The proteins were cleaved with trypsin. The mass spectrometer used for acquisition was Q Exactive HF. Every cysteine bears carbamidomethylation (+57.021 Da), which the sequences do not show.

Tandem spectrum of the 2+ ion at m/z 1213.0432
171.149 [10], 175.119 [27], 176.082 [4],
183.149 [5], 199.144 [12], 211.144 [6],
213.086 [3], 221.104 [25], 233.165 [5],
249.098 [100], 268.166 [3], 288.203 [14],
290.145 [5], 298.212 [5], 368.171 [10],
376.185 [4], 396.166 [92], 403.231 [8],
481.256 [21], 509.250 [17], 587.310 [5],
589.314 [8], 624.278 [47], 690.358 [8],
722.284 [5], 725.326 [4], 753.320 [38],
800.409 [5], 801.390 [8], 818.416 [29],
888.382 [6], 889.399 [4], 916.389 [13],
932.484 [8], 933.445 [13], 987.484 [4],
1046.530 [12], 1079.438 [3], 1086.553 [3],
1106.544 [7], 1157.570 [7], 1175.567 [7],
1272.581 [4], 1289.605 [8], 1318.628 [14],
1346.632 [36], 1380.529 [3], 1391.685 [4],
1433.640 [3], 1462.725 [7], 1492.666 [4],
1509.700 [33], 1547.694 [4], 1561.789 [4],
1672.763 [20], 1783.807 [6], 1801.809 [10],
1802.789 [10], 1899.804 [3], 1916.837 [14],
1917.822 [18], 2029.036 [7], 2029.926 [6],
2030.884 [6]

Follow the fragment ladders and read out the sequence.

The precursor at m/z 1213.0432, charge 2+, has a neutral mass of 2424.072 Da.

Here is the y series, read from the C-terminus and starting from water plus a proton (19.018):
y1 175.119: +156.101 = R
y2 290.145: +115.026 = D
y3 403.231: +113.086 = L/I
y4 589.314: +186.083 = W
y5 690.358: +101.044 = T
y6 818.416: +128.058 = Q
y7 933.445: +115.029 = D
y8 1046.530: +113.085 = L/I
y9 1175.567: +129.037 = E
y10 1289.605: +114.038 = N
y11 1346.632: +57.027 = G
y12 1509.700: +163.068 = Y
y13 1672.763: +163.063 = Y
y14 1801.809: +129.046 = E
y15 1916.837: +115.028 = D
y16 2029.926: +113.089 = L/I
Last y -> MH+ (whole peptide): 395.15 = a gap that this step does not resolve

Reading the b ions from the N-terminus, with a proton (1.007) as the start:
b2 249.098: +248.091 = a mass that would fit M(+15.99) + T
b3 396.166: +147.068 = F
b4 509.250: +113.084 = L/I
b5 624.278: +115.028 = D
b6 753.320: +129.042 = E
b7 916.389: +163.069 = Y
b8 1079.438: +163.049 = Y

Result: <gap 248.091>FLDEYYGNELDQTWLDR, incomplete where a mass is shown. Leu and Ile weigh the same, so both are written L.

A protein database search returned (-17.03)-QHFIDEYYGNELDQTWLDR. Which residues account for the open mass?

(-17.03)-QH weighs 248.091, for the gap of 248.091.
The whole peptide comes to 2424.066 Da, against 2424.072 measured.

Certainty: 0.99
Matched peaks: 249.098 = b2, 396.166 = b3, 624.278 = b5, 753.320 = b6, 1346.632 = y11, 1509.700 = y12, 818.416 = y6, 175.119 = y1, 221.104 = a2, 481.256 = a4, 1672.763 = y13, 509.250 = b4, 1916.837 = y15, 916.389 = b7, 933.445 = y7, 1046.530 = y8, 1801.809 = y14, 368.171 = a3, 589.314 = y4, 403.231 = y3, 690.358 = y5, 1289.605 = y10, 801.390 = y6-NH3, 1175.567 = y9, 1157.570 = y9-H2O, 2029.926 = y16, 1783.807 = y14-H2O, 800.409 = y6-H2O, 290.145 = y2, 376.185 = internal-FID, 725.326 = a6, 1272.581 = y10-NH3, 1899.804 = y15-NH3, 1079.438 = b8